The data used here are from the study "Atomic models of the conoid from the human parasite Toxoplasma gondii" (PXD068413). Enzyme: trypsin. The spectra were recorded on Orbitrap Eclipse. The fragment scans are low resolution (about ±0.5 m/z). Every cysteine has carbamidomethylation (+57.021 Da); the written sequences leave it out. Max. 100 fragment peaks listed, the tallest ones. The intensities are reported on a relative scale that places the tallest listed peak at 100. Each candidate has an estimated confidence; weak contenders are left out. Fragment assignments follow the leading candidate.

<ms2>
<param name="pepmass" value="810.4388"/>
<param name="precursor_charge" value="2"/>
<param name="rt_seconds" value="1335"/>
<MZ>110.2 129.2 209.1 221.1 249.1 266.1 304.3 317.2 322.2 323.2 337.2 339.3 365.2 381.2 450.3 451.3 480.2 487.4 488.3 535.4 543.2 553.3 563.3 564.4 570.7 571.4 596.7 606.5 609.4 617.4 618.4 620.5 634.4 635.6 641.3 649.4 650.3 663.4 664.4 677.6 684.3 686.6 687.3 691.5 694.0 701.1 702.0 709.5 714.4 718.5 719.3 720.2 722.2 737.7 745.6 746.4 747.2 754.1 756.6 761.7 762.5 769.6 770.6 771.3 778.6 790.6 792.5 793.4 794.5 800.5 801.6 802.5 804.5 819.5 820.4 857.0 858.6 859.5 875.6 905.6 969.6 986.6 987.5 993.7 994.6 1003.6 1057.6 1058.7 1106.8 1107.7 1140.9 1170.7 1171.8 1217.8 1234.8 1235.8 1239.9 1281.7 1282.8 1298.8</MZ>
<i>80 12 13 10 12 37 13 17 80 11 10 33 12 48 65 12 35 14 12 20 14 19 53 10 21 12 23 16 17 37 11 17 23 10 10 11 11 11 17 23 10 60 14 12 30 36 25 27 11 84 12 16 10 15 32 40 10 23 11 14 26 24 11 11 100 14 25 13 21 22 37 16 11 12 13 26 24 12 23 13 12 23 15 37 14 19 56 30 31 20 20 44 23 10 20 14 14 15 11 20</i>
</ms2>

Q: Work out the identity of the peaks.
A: 381.2 [y3], 480.2 [y4], 617.4 [y5], 858.6 [y7], 1057.6 [y9], 1170.7 [y10], 1298.8 [y11], 718.5 [y12^2+], 754.1 [y13^2+], 322.2 [b3], 450.3 [b4], 563.3 [b5], 634.4 [b6], 762.5 [b7], 875.6 [b8], 1003.6 [b9], 694.0 [b12^2+], 129.2 [y1-H2O], 969.6 [y8-NH3], 1281.7 [y11-NH3], 304.3 [b3-H2O], 535.4 [a5], 606.5 [a6], 986.6 [y8 or b9-NH3], 801.6 [precursor-H2O^2+], 110.2 [imm H], 451.3 [b4 iso1], 564.4 [b5 iso1], 618.4 [y5 iso1], 635.6 [b6 iso1], 859.5 [y7 iso1], 1058.7 [y9 iso1], 1171.8 [y10 iso1], 1282.8 [y11-NH3 iso1]

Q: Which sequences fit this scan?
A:
1. LAHQLAQLQHVM(+15.99)SK	near certain, 99%

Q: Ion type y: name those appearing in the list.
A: y3, y4, y5, y7, y9, y10, y11, y12 and y13.

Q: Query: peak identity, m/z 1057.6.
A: The ion observed at m/z 1057.6 is y9. It represents the last 9 residues (AQLQHVMSK), charge 1+.

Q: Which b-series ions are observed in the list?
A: b3, b4, b5, b6, b7, b8, b9 and b12.